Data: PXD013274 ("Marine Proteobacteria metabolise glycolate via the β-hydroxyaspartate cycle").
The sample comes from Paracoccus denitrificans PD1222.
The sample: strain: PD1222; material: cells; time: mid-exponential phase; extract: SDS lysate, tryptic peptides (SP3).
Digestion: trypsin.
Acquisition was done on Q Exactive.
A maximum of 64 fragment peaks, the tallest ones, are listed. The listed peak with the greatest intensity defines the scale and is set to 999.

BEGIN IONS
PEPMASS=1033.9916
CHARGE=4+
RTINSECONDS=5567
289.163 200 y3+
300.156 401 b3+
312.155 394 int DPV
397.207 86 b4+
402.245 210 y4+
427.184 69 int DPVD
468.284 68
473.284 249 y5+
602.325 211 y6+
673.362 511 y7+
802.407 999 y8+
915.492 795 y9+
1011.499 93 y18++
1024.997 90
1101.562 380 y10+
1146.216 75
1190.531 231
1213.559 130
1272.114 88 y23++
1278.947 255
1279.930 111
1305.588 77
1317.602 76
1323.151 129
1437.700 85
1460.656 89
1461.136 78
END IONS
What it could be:
* AIDPVDSPDDHVIDTPHTADRNETYGSLWIEAEALGGR, 90%
Molecular formula: C178H270N50O64 | Precursor error: -0.9 ppm | Matched intensity: 76% | Source protein: TonB-dependent receptor (Pden_4382, A1BAA2) | Residues: 252-289 | Measured neutral mass: 4131.937 Da | Residues whose order the peaks leave open: A1-D3, V5-T15, P16-D20, R21-L28, G36-R38